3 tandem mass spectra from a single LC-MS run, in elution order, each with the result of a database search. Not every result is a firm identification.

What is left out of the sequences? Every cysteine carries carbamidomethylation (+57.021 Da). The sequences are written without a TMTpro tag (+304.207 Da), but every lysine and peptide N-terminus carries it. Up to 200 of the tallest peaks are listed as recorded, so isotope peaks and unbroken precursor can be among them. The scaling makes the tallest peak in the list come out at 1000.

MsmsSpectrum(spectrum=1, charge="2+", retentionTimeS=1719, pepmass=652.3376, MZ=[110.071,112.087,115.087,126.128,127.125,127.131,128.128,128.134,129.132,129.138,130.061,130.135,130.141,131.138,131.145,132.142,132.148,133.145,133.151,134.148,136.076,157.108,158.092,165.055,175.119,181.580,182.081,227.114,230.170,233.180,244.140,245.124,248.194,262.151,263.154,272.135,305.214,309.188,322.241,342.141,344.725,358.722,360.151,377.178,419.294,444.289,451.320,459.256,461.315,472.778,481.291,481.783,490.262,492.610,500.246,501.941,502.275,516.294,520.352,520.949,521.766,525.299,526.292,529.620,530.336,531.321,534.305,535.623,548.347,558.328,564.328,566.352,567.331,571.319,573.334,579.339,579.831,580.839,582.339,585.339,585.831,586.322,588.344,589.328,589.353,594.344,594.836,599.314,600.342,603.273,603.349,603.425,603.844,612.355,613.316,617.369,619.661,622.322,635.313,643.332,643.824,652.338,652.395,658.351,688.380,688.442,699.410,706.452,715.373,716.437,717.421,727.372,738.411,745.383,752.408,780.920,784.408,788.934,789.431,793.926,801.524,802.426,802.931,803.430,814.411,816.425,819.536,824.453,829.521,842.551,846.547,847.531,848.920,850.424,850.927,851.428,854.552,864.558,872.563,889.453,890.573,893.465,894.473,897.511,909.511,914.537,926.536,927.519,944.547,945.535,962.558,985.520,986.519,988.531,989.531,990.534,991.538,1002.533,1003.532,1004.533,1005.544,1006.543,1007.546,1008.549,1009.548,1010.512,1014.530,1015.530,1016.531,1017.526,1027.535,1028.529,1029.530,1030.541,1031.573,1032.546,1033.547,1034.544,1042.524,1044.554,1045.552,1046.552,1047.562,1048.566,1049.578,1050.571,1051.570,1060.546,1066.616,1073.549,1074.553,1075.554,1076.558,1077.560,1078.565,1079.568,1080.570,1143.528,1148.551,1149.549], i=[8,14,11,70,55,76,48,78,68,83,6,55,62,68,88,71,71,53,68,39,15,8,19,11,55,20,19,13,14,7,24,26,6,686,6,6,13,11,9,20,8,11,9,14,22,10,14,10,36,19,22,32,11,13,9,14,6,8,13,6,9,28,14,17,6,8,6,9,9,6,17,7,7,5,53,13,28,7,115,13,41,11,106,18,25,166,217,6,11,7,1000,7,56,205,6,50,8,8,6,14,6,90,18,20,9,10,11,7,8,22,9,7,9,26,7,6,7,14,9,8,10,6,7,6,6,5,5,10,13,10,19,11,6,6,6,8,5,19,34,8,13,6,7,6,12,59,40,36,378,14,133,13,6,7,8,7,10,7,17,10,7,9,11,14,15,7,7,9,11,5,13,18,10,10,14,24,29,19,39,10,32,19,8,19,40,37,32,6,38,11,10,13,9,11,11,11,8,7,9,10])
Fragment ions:
| m/z | ion |
|---|---|
| 175.119 | y(1)+ |
| 262.151 | y(2)+ |
| 377.178 | y(3)+ |
| 490.262 | y(4)+ |
| 589.328 | y(5)+ |
| 461.315 | b(1)+ |
| 548.347 | b(2)+ |
| 814.411 | b(4)+ |
| 1042.524 | b(6)+ |
| 521.766 | b(6)++ |
| 157.108 | y(1)-H2O+ |
| 158.092 | y(1)-NH3+ |
| 244.140 | y(2)-H2O+ |
| 245.124 | y(2)-NH3+ |
| 360.151 | y(3)-NH3+ |
| 571.319 | y(5)-H2O+ |
| 658.351 | y(6)-H3PO4+ |
| 745.383 | y(7)-H3PO4+ |
| 530.336 | b(2)-H2O+ |
| 531.321 | b(2)-NH3+ |
| 617.369 | b(3)-H3PO4+ |
| 716.437 | b(4)-H3PO4+ |
| 358.722 | b(4)-H3PO4++ |
| 829.521 | b(5)-H3PO4+ |
| 944.547 | b(6)-H3PO4+ |
| 472.778 | b(6)-H3PO4++ |
| 1031.573 | b(7)-H3PO4+ |
| 516.294 | b(7)-H3PO4++ |
| 520.352 | a(2)+ |
| 1014.530 | a(6)+ |
| 603.349 | precursor-H3PO4++ |
| 643.332 | precursor-H2O++ |
| 643.824 | precursor-NH3++ |
| 652.338 | precursor++ |
| 112.087 | R-NH3 immonium |
| 305.214 | whole tag |
| 126.128 | tag reporter |
| 127.125 | tag reporter |
| 127.131 | tag reporter |
| 128.128 | tag reporter |
| 128.134 | tag reporter |
| 129.132 | tag reporter |
| 129.138 | tag reporter |
| 130.135 | tag reporter |
| 130.141 | tag reporter |
| 131.138 | tag reporter |
| 131.145 | tag reporter |
| 132.142 | tag reporter |
| 132.148 | tag reporter |
| 133.145 | tag reporter |
| 133.151 | tag reporter |
| 134.148 | tag reporter |
| 263.154 | y(2)+ M+1 |
| 1015.530 | a(6)+ M+1 |
| 1016.531 | a(6)+ M+2 |
| 1017.526 | a(6)+ M+3 |
Sequence: RSS(ph)VLDSR (80%) or RS(ph)SVLDSR (15%)
Localization is not certain.
Measured neutral mass: 1302.661 Da

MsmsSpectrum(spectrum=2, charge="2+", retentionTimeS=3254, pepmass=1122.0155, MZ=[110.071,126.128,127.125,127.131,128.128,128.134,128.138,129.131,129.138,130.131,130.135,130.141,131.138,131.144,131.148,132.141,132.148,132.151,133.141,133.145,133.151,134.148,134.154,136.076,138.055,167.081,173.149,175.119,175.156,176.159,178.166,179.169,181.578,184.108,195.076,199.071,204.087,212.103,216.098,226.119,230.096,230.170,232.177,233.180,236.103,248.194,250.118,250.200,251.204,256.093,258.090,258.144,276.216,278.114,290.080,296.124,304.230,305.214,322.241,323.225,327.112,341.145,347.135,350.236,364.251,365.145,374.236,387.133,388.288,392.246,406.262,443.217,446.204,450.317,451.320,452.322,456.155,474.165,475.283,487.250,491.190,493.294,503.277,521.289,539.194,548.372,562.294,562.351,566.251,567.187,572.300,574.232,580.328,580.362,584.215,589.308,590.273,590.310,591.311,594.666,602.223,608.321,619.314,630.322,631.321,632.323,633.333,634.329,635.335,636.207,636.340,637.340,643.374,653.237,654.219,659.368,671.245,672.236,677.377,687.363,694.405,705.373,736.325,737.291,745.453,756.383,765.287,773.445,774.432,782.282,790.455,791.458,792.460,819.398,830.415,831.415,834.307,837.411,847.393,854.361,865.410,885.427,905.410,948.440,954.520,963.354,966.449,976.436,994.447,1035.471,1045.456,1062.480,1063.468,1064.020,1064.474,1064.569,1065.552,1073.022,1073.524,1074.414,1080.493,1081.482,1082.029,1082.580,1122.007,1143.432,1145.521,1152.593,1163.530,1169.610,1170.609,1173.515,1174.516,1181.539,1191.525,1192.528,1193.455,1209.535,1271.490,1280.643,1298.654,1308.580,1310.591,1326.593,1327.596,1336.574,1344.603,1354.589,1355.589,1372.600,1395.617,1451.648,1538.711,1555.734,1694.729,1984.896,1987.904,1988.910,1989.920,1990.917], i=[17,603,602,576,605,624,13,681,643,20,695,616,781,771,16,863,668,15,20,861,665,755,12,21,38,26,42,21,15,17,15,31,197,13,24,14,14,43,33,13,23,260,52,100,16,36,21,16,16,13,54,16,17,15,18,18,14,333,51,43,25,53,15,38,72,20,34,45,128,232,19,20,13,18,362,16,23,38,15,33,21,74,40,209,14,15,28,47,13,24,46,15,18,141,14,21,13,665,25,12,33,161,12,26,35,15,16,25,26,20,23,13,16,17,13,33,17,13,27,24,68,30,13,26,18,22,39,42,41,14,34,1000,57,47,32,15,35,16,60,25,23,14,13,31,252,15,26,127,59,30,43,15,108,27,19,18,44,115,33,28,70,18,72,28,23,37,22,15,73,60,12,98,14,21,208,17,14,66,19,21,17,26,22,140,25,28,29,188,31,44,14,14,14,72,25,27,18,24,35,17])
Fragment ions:
| m/z | ion |
|---|---|
| 451.320 | y(1)+ |
| 580.362 | y(2)+ |
| 694.405 | y(3)+ |
| 791.458 | y(4)+ |
| 954.520 | y(5)+ |
| 1082.580 | y(6)+ |
| 1169.610 | y(7)+ |
| 1298.654 | y(8)+ |
| 1555.734 | y(10)+ |
| 392.246 | b(1)+ |
| 521.289 | b(2)+ |
| 1074.414 | b(6)+ |
| 562.351 | y(2)-H2O+ |
| 677.377 | y(3)-NH3+ |
| 773.445 | y(4)-H2O+ |
| 774.432 | y(4)-NH3+ |
| 1064.569 | y(6)-H2O+ |
| 1065.552 | y(6)-NH3+ |
| 1152.593 | y(7)-NH3+ |
| 1280.643 | y(8)-H2O+ |
| 1538.711 | y(10)-NH3+ |
| 503.277 | b(2)-H2O+ |
| 590.310 | b(3)-H3PO4+ |
| 687.363 | b(4)-H3PO4+ |
| 847.393 | b(5)-H3PO4+ |
| 976.436 | b(6)-H3PO4+ |
| 1063.468 | b(7)-H3PO4+ |
| 1143.432 | b(7)-H2O+ |
| 1191.525 | b(8)-H3PO4+ |
| 1271.490 | b(8)-H2O+ |
| 1354.589 | b(9)-H3PO4+ |
| 1451.648 | b(10)-H3PO4+ |
| 1694.729 | b(12)-H3PO4+ |
| 364.251 | a(1)+ |
| 493.294 | a(2)+ |
| 1073.022 | precursor-H3PO4++ |
| 1122.007 | precursor++ |
| 184.108 | int(PN-CO) |
| 212.103 | int(PN) |
| 216.098 | int(SQ) |
| 230.096 | int(PC-CO) |
| 258.090 | int(PC) |
| 290.080 | int(CE) |
| 341.145 | int(PNE) |
| 387.133 | int(PCE) |
| 474.165 | int(PCES) |
| 602.223 | int(PCESQ) |
| 765.287 | int(PCESQY) |
| 136.076 | Y immonium |
| 305.214 | whole tag |
| 126.128 | tag reporter |
| 127.125 | tag reporter |
| 127.131 | tag reporter |
| 128.128 | tag reporter |
| 128.134 | tag reporter |
| 128.138 | tag reporter |
| 129.131 | tag reporter |
| 129.138 | tag reporter |
| 130.131 | tag reporter |
| 130.135 | tag reporter |
| 130.141 | tag reporter |
| 131.138 | tag reporter |
| 131.144 | tag reporter |
| 131.148 | tag reporter |
| 132.141 | tag reporter |
| 132.148 | tag reporter |
| 132.151 | tag reporter |
| 133.141 | tag reporter |
| 133.145 | tag reporter |
| 133.151 | tag reporter |
| 134.148 | tag reporter |
| 134.154 | tag reporter |
| 452.322 | y(1)+ M+1 |
| 591.311 | b(3)-H3PO4+ M+1 |
| 792.460 | y(4)+ M+1 |
| 1064.474 | b(7)-H3PO4+ M+1 |
| 1073.524 | precursor-H3PO4++ M+1 |
| 1170.609 | y(7)+ M+1 |
| 1192.528 | b(8)-H3PO4+ M+1 |
| 1355.589 | b(9)-H3PO4+ M+1 |
Sequence: SES(ph)PCESQYPNEK (98%)
Modifications: phosphorylation on S3
Measured neutral mass: 2242.016 Da

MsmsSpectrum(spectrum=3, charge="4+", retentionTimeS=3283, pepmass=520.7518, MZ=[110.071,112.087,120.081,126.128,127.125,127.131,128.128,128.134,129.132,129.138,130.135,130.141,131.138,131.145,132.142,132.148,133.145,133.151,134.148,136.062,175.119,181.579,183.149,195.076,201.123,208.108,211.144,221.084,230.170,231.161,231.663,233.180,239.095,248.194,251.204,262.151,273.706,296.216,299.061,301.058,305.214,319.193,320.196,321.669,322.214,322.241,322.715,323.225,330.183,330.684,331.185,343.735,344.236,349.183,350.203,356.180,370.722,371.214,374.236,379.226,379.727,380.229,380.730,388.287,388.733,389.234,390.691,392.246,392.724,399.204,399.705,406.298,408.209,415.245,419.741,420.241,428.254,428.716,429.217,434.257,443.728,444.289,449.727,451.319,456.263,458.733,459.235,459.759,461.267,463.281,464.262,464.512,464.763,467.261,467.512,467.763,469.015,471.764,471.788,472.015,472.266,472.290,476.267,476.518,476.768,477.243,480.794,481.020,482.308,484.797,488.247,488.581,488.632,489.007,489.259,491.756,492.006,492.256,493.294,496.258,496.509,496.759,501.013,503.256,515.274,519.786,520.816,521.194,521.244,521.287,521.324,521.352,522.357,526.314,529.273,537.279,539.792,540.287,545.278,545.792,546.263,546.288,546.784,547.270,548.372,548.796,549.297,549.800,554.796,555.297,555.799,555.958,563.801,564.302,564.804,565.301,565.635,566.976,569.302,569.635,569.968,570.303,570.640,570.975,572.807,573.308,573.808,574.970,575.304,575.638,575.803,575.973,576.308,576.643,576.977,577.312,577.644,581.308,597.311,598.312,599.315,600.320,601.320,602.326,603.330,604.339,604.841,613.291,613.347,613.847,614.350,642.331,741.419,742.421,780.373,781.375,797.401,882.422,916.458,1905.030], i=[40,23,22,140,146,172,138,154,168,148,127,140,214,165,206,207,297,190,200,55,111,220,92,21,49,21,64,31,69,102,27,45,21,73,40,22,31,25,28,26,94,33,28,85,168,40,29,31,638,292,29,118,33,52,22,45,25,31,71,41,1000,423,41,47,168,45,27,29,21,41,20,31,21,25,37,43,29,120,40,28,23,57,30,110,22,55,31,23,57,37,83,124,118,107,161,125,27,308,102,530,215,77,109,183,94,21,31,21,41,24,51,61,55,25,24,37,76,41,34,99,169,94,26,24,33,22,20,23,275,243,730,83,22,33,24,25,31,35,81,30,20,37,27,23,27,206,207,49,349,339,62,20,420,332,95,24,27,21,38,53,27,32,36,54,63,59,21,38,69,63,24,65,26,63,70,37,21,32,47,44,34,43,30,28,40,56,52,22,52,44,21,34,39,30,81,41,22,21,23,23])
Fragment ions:
| m/z | ion |
|---|---|
| 175.119 | y(1)+ |
| 262.151 | y(2)+ |
| 349.183 | y(3)+ |
| 330.183 | y(6)++ |
| 231.161 | b(1)++ |
| 428.716 | b(4)++ |
| 477.243 | b(5)++ |
| 545.278 | y(5)-NH3+ |
| 642.331 | y(6)-NH3+ |
| 321.669 | y(6)-NH3++ |
| 408.209 | y(8)-H3PO4++ |
| 916.458 | y(9)-H3PO4+ |
| 458.733 | y(9)-H3PO4++ |
| 515.274 | y(10)-H3PO4++ |
| 563.801 | y(11)-H3PO4++ |
| 322.214 | b(3)-H3PO4++ |
| 379.727 | b(4)-H3PO4++ |
| 428.254 | b(5)-H3PO4++ |
| 484.797 | b(6)-H3PO4++ |
| 575.304 | b(7)-H2O++ |
| 496.258 | precursor-H3PO4++++ |
| 112.087 | R-NH3 immonium |
| 305.214 | whole tag |
| 126.128 | tag reporter |
| 127.125 | tag reporter |
| 127.131 | tag reporter |
| 128.128 | tag reporter |
| 128.134 | tag reporter |
| 129.132 | tag reporter |
| 129.138 | tag reporter |
| 130.135 | tag reporter |
| 130.141 | tag reporter |
| 131.138 | tag reporter |
| 131.145 | tag reporter |
| 132.142 | tag reporter |
| 132.148 | tag reporter |
| 133.145 | tag reporter |
| 133.151 | tag reporter |
| 134.148 | tag reporter |
| 231.663 | b(1)++ M+1 |
| 322.715 | b(3)-H3PO4++ M+1 |
| 330.684 | y(6)++ M+1 |
| 331.185 | y(6)++ M+2 |
| 380.229 | b(4)-H3PO4++ M+1 |
| 380.730 | b(4)-H3PO4++ M+2 |
| 429.217 | b(4)++ M+1 |
| 459.235 | y(9)-H3PO4++ M+1 |
| 496.509 | precursor-H3PO4++++ M+1 |
| 496.759 | precursor-H3PO4++++ M+2 |
| 564.302 | y(11)-H3PO4++ M+1 |
| 564.804 | y(11)-H3PO4++ M+2 |
| 565.301 | y(11)-H3PO4++ M+3 |
| 575.803 | b(7)-H2O++ M+1 |
| 576.308 | b(7)-H2O++ M+2 |
Sequence: RIS(ph)DPLTSS(ph)PGRSSR (55%) or RIS(ph)DPLT(ph)SSPGRSSR (30%) or RIS(ph)DPLTS(ph)SPGRSSR (15%)
Localization is not certain.
Measured neutral mass: 2078.978 Da

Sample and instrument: Species of origin: Mus musculus. The study asks how the Parkinson's disease-linked LRRK2 G2019S variant, and a kinase-dead D1994A mutant, change LRRK2 substrate phosphorylation in mouse bone marrow-derived macrophages after lysosomal damage. Wild-type and mutant macrophages, untreated or treated with LLOMe, were compared by TMTpro 16-plex proteomics and phosphoproteomics with four replicates per condition. Experimental condition: material: bone marrow-derived macrophages. Proteins were subjected to digestion with trypsin. Note that the data were acquired on Orbitrap Eclipse with HCD fragmentation.